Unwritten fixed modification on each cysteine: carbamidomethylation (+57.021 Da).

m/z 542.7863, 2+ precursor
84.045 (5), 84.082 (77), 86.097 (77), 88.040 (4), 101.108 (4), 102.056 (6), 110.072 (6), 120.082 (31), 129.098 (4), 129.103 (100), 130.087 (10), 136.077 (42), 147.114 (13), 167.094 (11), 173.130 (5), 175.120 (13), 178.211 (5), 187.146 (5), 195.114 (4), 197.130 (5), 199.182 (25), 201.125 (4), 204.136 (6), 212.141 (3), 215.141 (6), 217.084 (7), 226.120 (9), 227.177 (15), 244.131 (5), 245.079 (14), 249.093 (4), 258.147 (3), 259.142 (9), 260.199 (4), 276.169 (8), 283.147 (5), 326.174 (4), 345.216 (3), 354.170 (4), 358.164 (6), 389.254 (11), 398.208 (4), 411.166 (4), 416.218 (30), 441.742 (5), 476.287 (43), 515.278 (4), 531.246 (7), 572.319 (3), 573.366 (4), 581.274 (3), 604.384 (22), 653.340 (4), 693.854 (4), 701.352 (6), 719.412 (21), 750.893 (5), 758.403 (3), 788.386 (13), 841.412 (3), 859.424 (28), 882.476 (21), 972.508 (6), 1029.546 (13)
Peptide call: unidentified

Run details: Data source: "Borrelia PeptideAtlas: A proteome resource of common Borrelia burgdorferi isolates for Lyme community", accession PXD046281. The sample was sourced from Borreliella burgdorferi.